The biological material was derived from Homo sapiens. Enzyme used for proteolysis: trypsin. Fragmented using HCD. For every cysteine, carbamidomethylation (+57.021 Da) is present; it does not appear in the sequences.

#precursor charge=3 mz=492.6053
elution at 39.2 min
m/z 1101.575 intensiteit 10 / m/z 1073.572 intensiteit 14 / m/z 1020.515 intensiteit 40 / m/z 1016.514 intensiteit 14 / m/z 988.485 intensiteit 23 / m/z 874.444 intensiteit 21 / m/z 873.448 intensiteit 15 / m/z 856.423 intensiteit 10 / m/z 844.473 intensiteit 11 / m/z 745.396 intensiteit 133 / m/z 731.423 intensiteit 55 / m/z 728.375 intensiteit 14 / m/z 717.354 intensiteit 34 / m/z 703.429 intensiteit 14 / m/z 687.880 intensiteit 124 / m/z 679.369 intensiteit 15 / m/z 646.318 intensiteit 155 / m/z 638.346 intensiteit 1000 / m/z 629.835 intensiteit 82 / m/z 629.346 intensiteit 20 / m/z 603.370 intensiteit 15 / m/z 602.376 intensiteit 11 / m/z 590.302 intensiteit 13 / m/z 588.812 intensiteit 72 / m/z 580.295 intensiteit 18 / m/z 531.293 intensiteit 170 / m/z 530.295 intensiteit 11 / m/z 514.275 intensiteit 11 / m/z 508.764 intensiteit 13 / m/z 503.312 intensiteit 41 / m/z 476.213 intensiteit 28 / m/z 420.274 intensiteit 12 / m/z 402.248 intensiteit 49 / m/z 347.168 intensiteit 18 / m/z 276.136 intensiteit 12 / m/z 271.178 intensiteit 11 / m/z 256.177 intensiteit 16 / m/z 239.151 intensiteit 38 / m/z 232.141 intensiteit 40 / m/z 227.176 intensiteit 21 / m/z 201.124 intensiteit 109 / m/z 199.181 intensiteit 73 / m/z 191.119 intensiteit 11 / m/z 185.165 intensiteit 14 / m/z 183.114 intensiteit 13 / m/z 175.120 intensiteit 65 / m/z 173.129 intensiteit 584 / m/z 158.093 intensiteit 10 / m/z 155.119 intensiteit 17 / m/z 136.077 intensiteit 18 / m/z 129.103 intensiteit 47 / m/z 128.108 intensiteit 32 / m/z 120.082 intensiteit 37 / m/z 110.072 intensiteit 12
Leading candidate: TVVRFQVDENIR
Assignment confidence: high
Mods: none; Chemical formula: C64H106N20O20; Intensity explained: 78%; Cleavages seen: 10 of 11; Observed mass: 1474.794 Da
Fragment ions: y10++ 638.346, a2 173.129, y4 531.293, y5 646.318, y11++ 687.880, b2 201.124, y10-NH3++ 629.835, y9++ 588.812, y1 175.120, b6 731.423, y3 402.248, y8 1020.515, Imm-F 120.082, y10-H2O++ 629.346, y9-NH3++ 580.295, internal VR 256.177, b5 603.370, y11-NH3++ 679.369, y7 873.448, a6 703.429, b2-H2O 183.114, internal FQ 276.136, y2-NH3 271.178, y1-NH3 158.093, y7-NH3 856.423